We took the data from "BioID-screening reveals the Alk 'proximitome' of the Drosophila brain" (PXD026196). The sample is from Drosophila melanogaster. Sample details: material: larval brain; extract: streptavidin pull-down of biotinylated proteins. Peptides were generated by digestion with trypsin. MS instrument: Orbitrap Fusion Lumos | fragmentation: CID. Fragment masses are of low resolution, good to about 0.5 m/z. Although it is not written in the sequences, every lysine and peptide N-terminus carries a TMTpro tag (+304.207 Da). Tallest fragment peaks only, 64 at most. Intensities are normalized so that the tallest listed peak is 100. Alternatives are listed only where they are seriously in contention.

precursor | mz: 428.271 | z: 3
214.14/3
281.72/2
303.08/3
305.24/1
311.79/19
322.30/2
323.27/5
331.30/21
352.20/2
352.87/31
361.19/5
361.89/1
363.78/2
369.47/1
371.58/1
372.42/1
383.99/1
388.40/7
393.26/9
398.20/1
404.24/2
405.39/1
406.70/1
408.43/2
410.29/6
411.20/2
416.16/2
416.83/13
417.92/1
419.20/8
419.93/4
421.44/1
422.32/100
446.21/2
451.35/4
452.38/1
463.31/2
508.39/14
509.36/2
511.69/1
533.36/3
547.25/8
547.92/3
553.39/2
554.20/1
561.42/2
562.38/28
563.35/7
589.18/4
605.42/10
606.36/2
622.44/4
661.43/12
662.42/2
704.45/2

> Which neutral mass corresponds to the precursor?
Neutral mass: 1281.791 Da; formula: (m/z − 1.00728) × 3.

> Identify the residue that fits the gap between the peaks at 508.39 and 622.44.
A gap of 114.05 fits asparagine (N), residue mass 114.04.

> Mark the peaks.
451.35 (y1), 508.39 (y2), 622.44 (y3), 311.79 (y3²⁺), 361.19 (y4²⁺), 562.38 (b3), 661.43 (b4), 331.30 (b4²⁺), 388.40 (b5²⁺), 416.83 (b6²⁺), 605.42 (y3-NH3), 422.32 (precursor-H2O³⁺), 452.38 (y1 13C), 509.36 (y2 13C), 563.35 (b3 13C), 606.36 (y3-NH3 13C), 662.42 (b4 13C)

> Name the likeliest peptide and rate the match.
  SAVVNGK - 99%

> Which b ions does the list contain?
b3, b4, b5 and b6.

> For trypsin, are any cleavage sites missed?
None present.

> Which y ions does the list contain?
y1, y2, y3 and y4.

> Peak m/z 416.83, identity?
Peak at m/z 416.83, assigned b6²⁺: the first 6 residues (SAVVNG), charge 2+.